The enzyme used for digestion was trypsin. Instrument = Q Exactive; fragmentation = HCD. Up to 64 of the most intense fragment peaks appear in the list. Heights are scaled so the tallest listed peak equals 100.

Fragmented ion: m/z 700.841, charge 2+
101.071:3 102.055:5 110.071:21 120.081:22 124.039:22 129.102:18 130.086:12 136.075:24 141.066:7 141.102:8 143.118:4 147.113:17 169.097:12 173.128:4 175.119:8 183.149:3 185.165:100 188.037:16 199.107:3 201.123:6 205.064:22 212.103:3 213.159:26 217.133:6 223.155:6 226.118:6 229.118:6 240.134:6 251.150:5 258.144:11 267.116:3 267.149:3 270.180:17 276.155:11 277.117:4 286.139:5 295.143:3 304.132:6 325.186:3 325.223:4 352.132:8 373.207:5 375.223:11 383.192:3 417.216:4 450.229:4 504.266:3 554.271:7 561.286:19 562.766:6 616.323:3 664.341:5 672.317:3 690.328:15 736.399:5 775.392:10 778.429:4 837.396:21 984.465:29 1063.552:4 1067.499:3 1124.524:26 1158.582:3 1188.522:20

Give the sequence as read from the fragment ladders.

Charge 2+ and m/z 700.841 put the neutral mass of the precursor at 1399.667 Da.

For the y series, read from the C-terminus and start from water plus a proton (19.018):
y1 147.113: +128.095 = K
y2 276.155: +129.042 = E
y3 375.223: +99.068 = V
y4 504.266: +129.043 = E
y5 561.286: +57.020 = G
y6 690.328: +129.042 = E
y7 837.396: +147.068 = F
y8 984.465: +147.069 = F
y10 1188.522: +204.057 = tentatively G + M(+15.99), order unknown
From the last y ion to the intact peptide (MH+): 212.15 = tentatively L/I + V, order unknown

b series, N-terminal end first, starting from the mass of a proton (1.007):
b2 213.159: +212.152 = tentatively L/I + V, order unknown
b3 270.180: +57.021 = G
b4 417.216: +147.036 = M(+15.99)

The steps fix {212.152}GM[Oxidation]FFEGEVEK, where a mass stands for residues that they leave open.

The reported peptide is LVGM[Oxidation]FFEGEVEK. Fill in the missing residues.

Gap 212.152 -> LV (212.152)
Total: 1399.669 Da calculated, 1399.667 Da from the precursor.

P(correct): 0.99
Peak assignments:
ion	m/z
E immonium	102.055
F immonium	120.081
y1-H2O+	129.102
y1-NH3+	130.086
y1+	147.113
a2+	185.165
int. EV-CO	201.123
int. GM[Oxidation]	205.064
b2+	213.159
int. EV	229.118
y2-H2O+	258.144
int. FF-CO	267.149
b3+	270.180
y2+	276.155
int. FE	277.117
int. GEV	286.139
int. FF	295.143
int. VGM[Oxidation]	304.132
int. GM[Oxidation]F	352.132
y3+	375.223
b4+	417.216
y4+	504.266
y5+	561.286
y6-H2O+	672.317
y6+	690.328
y7+	837.396
y8+	984.465
y9-CH4SO+	1067.499
y10-CH4SO+	1124.524
y10+	1188.522